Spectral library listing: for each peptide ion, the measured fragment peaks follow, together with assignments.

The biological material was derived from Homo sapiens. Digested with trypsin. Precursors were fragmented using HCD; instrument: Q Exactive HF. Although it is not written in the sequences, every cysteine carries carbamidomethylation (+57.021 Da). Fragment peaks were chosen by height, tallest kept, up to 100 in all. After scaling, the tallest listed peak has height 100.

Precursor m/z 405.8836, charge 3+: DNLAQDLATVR
- (110.071,9)
- (116.071,6)
- (120.081,99)
- (127.087,9)
- (129.066,5)
- (129.110,75)
- (136.076,10)
- (146.138,7)
- (155.082,15) <internal AT-H2O>
- (157.134,12) <internal LA-CO>
- (158.093,11) <y1-NH3>
- (159.091,5)
- (166.086,30)
- (173.093,7) <internal AT>
- (173.129,7) <internal TV-CO>
- (175.119,49) <y1>
- (185.056,10)
- (185.129,7) <internal LA>
- (187.145,10)
- (195.041,6)
- (201.124,16) <internal TV>
- (202.083,5) <a2>
- (213.051,8) <b2-NH3>
- (217.174,8)
- (223.641,4) <y4^2+>
- (228.172,5)
- (230.077,69) <b2>
- (244.094,7) <internal QD>
- (245.169,19)
- (257.163,6) <y2-NH3>
- (261.162,5)
- (274.188,13) <y2>
- (298.104,7)
- (298.140,10)
- (301.737,11)
- (301.770,7)
- (315.130,13) <internal AQD>
- (343.162,37) <b3>
- (358.209,6) <y3-NH3>
- (358.254,16)
- (369.177,13)
- (375.235,53) <y3>
- (397.172,7) <b4-NH3>
- (412.206,5)
- (414.199,20) <b4>
- (417.371,6)
- (417.428,7)
- (428.262,15) <y4-H2O>
- (446.272,100) <y4>
- (448.230,6)
- (473.280,19)
- (490.306,9)
- (509.250,15)
- (559.357,18) <y5>
- (656.309,8)
- (657.282,6) <b6>
- (674.383,11) <y6>
- (713.329,27)
- (870.044,5)
- (1006.540,5)
- (1178.649,5)
ID confidence: 99%

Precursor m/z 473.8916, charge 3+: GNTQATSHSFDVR
- (110.072,28) <imm(H)>
- (112.087,4) <imm(R-NH3)>
- (115.087,3)
- (116.071,4)
- (118.562,3)
- (118.571,2)
- (119.049,6)
- (120.081,31) <imm(F)>
- (127.050,6)
- (127.086,2)
- (129.110,26)
- (136.076,100)
- (138.067,2)
- (145.097,9)
- (155.045,4) <b2-NH3>
- (155.081,8)
- (158.092,7) <y1-NH3>
- (159.113,3)
- (167.081,2)
- (172.071,4) <b2>
- (173.092,6)
- (175.119,62) <y1>
- (175.137,2)
- (185.129,2)
- (195.087,5)
- (212.103,2)
- (215.139,11)
- (225.098,3)
- (226.119,3)
- (230.113,2)
- (243.133,5)
- (246.156,5)
- (255.108,3) <b3-H2O>
- (271.177,2)
- (273.120,3) <b3>
- (274.136,2)
- (274.187,41) <y2>
- (281.137,2)
- (283.111,2)
- (283.144,29)
- (290.146,5)
- (292.142,2)
- (293.144,3)
- (300.172,3)
- (301.760,2)
- (303.176,2)
- (310.150,16)
- (311.155,16)
- (312.143,2)
- (332.662,2)
- (344.176,11)
- (359.243,3)
- (380.690,3) <y6^2+>
- (383.215,12)
- (401.164,3)
- (403.229,3)
- (414.204,3)
- (416.577,2)
- (430.242,10)
- (437.231,6)
- (439.235,2)
- (443.246,3)
- (446.221,2)
- (451.675,2)
- (455.245,4)
- (456.258,6)
- (457.242,7)
- (465.233,5)
- (471.227,3)
- (487.196,3) <internal HSFD>
- (498.241,3)
- (500.272,17)
- (510.250,3) <y9^2+>
- (520.259,4)
- (536.283,2) <y4>
- (543.259,2)
- (576.356,6)
- (578.263,3)
- (579.261,3)
- (623.317,7) <y5>
- (634.277,20)
- (635.277,45)
- (638.320,2)
- (663.337,16)
- (664.325,7)
- (682.318,2)
- (687.379,4)
- (705.398,23)
- (725.361,3)
- (746.303,3)
- (760.372,4) <y6>
- (769.361,4)
- (776.430,4)
- (782.353,11)
- (783.354,18)
- (796.394,3)
- (816.427,3)
- (834.437,14)
- (840.396,2)
- (857.342,2)
ID confidence: 99%

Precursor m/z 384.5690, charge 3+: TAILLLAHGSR
- (110.072,15) <imm(H)>
- (115.051,3)
- (119.049,4)
- (120.081,100)
- (128.105,2)
- (129.110,79)
- (129.121,4)
- (132.077,4)
- (136.076,62)
- (136.088,4)
- (145.097,25) <a2>
- (146.137,4)
- (155.082,2) <b2-H2O>
- (156.077,5)
- (157.061,2)
- (157.134,5)
- (159.092,5)
- (166.086,43)
- (173.092,10) <b2>
- (173.129,7)
- (175.119,27) <y1>
- (181.061,13)
- (185.129,3)
- (187.088,2)
- (197.127,2)
- (199.072,5)
- (199.181,18)
- (201.124,2)
- (203.121,4)
- (217.082,28)
- (217.104,2)
- (222.987,5)
- (225.043,3)
- (226.119,5)
- (227.175,15)
- (228.619,5) <y4^2+>
- (231.152,3)
- (237.124,6)
- (243.109,3)
- (244.198,2)
- (245.076,14)
- (245.170,3)
- (249.160,19)
- (264.138,3) <y5^2+>
- (272.171,2)
- (276.168,3)
- (277.154,2)
- (285.162,2)
- (288.174,37)
- (298.213,4)
- (301.738,3)
- (302.098,2)
- (302.192,2)
- (304.163,5)
- (319.173,6) <y3>
- (320.680,3) <y6^2+>
- (322.187,2)
- (323.096,2)
- (340.262,2)
- (354.178,2)
- (358.136,2)
- (359.120,2)
- (359.212,9)
- (360.202,2)
- (376.145,9)
- (377.221,4) <y7^2+>
- (399.207,7)
- (408.192,2)
- (409.220,5)
- (417.017,2)
- (417.079,2)
- (433.762,2) <y8^2+>
- (456.233,9) <y4>
- (474.220,2)
- (489.058,2)
- (490.240,19)
- (491.244,32)
- (496.225,2)
- (514.232,3)
- (527.269,16) <y5>
- (530.853,2)
- (532.243,4)
- (595.297,4)
- (603.329,4)
- (604.329,15)
- (640.352,16) <y6>
- (753.432,13) <y7>
- (866.519,4) <y8>
ID confidence: 99%

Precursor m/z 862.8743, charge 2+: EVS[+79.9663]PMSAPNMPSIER
- (112.722,1)
- (122.392,2)
- (129.103,2)
- (136.076,2)
- (157.098,1) <internal PS-CO>
- (167.082,4) <internal PS-H2O>
- (175.120,7) <y1>
- (183.114,2)
- (185.093,2) <internal PS>
- (201.107,2) <internal PM-CO>
- (201.124,4) <a2>
- (211.109,1) <b2-H2O>
- (212.104,1) <internal PN>
- (229.101,2) <internal PM>
- (229.119,1) <b2>
- (235.865,2)
- (244.167,1)
- (254.478,1)
- (266.151,1)
- (274.189,1)
- (280.130,3)
- (298.123,14) <internal PMS-H2O>
- (302.716,2)
- (304.162,5) <y2>
- (316.134,2) <internal PMS>
- (349.188,4)
- (367.145,2)
- (368.172,1)
- (369.161,1)
- (377.183,19)
- (378.107,2) <b3-H2O>
- (385.155,3)
- (387.171,1) <internal PMSA>
- (395.194,3) <b4-H3PO4>
- (396.101,2) <internal S[+79.9663]PM>
- (396.118,4) <b3>
- (432.226,2)
- (438.182,3)
- (456.193,3)
- (472.239,2) <y8^2+>
- (475.161,3) <b4-H2O>
- (480.229,1)
- (504.243,2)
- (504.279,2) <y4>
- (508.224,5)
- (509.749,2)
- (526.234,2) <b5-H3PO4>
- (530.203,5)
- (535.253,2)
- (567.262,3)
- (577.246,9)
- (578.207,1)
- (594.302,3)
- (595.257,6)
- (601.332,30) <y5>
- (606.201,3) <b5-H2O>
- (613.267,3) <b6-H3PO4>
- (628.943,2)
- (634.946,2)
- (648.283,6)
- (656.312,3) <y12-H2O^2+>
- (662.300,1)
- (665.320,12) <y12^2+>
- (666.294,6)
- (671.339,2)
- (675.223,3)
- (684.305,12) <b7-H3PO4>
- (690.826,2)
- (692.279,5)
- (693.234,2) <b6-H2O>
- (699.831,25) <y13-H3PO4^2+>
- (732.374,5) <y6>
- (735.337,5)
- (746.261,1)
- (749.365,2) <y14-H3PO4^2+>
- (760.324,1)
- (778.347,1)
- (795.875,2)
- (804.883,3)
- (805.372,2)
- (813.888,5) <parent-H3PO4^2+>
- (813.952,2)
- (814.377,5)
- (844.370,1)
- (846.417,2) <y7>
- (908.400,1)
- (926.442,2) <y8-NH3>
- (942.910,2)
- (943.470,100) <y8>
- (954.494,3)
- (992.445,1)
- (1008.431,3)
- (1014.508,29) <y9>
- (1018.491,9)
- (1026.441,2) <b10-H3PO4>
- (1083.526,2) <y10-H2O>
- (1101.540,39) <y10>
- (1232.582,7) <y11>
- (1329.634,12) <y12>
- (1398.655,1) <y13-H3PO4>
ID confidence: 99%